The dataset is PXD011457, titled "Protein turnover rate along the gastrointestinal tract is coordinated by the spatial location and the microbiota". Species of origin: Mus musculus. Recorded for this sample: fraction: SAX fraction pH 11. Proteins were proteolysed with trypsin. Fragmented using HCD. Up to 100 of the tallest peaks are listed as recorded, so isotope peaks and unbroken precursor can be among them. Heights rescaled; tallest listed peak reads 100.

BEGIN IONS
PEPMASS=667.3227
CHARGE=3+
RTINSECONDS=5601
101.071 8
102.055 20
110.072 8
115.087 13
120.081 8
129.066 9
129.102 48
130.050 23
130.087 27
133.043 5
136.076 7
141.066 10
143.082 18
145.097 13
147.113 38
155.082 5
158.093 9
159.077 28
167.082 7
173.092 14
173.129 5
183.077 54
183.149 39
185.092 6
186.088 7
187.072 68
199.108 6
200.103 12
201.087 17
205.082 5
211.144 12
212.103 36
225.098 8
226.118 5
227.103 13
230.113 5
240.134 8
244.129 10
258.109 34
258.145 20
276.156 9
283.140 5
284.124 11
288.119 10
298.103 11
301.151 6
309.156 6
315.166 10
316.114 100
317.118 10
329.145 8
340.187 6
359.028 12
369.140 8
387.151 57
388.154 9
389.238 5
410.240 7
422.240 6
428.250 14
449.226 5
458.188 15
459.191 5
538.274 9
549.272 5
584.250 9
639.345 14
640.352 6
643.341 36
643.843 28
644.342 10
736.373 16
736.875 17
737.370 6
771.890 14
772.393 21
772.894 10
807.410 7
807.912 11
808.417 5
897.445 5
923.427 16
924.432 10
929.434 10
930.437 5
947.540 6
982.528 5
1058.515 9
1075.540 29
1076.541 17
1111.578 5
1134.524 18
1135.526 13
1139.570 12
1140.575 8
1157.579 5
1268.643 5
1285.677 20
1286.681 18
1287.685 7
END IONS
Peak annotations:
y1: 147.113
y2: 276.156
y3: 389.238
y4: 549.272
y8: 1075.540
y8(2+): 538.274
y10: 1285.677
y10(2+): 643.341
y12(2+): 736.373
y13(2+): 771.890
y14(2+): 807.410
b1: 130.050
b2: 201.087
b3: 316.114
b4: 387.151
b5: 458.188
y1-H2O: 129.102
y1-NH3: 130.087
y2-H2O: 258.145
y8-NH3: 1058.515
y10-NH3: 1268.643
b2-H2O: 183.077
b3-H2O: 298.103
b4-H2O: 369.140
a1: 102.055
a2: 173.092
a3: 288.119
int(AG-CO): 101.071
int(AA-CO): 115.087
int(AG): 129.066
int(AA): 143.082
int(AD-CO): 159.077
int(PL-CO): 183.149
int(AD): 187.072
int(EP-CO): 199.108
int(AAG): 200.103
int(PL): 211.144
int(EP): 227.103
int(ADA): 258.109
int(GEP): 284.124
int(ADAA): 329.145
int(EPL): 340.187
imm(C(cam)): 133.043
b3+i: 317.118
b4+i: 388.154
b5+i: 459.191
y10(2+)+i: 643.843
y10(2+)+2i: 644.342
y12(2+)+i: 736.875
y12(2+)+2i: 737.370
y13(2+)+i: 772.393
y13(2+)+2i: 772.894
y14(2+)+i: 807.912
y14(2+)+2i: 808.417
y8+i: 1076.541
y10+i: 1286.681
y10+2i: 1287.685
Putative IDs:
1. (+42.01)-SADAAAGEPLPRLC(+57.02)C(+57.02)LEK - 99%
PTMs: acetylation on the N-terminus, carbamidomethylation on C14 and carbamidomethylation on C15
Molecular formula: C83H138N24O29S2
Calculated monoisotopic mass: 1998.9503 Da
Precursor mass error: -2.0 ppm
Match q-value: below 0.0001
Measured neutral mass: 1998.946 Da